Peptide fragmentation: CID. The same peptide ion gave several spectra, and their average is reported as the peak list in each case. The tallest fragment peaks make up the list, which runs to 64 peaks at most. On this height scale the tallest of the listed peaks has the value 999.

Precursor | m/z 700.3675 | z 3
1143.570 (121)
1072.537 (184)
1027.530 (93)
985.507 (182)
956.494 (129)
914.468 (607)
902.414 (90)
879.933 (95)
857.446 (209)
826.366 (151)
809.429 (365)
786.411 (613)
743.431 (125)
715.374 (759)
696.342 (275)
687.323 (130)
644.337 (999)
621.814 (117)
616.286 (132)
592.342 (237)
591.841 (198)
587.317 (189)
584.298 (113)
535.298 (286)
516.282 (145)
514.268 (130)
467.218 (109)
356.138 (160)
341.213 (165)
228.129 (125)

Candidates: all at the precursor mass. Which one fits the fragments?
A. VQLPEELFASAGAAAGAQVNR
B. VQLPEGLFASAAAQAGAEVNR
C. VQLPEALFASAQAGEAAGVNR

Option A, VQLPEELFASAGAAAGAQVNR. Matches among the b and y ions: 17 for A, 3 for B and 5 for C.

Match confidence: very strong, 99%
Fragment ions: 644.337 [y6] | 715.374 [y7] | 786.411 [y8] | 914.468 [y10] | 809.429 [b7] | 696.342 [b6] | 857.446 [y9] | 587.317 [y5] | 1072.537 [y12] | 985.507 [y11] | 341.213 [b3] | 356.138 [PEE internal] | 516.282 [y4] | 616.286 [PEELF internal] | 687.323 [PEELFA internal] | 956.494 [b8] | 228.129 [b2] | 1143.570 [y13] | 879.933 [y18 2+] | 1027.530 [b9]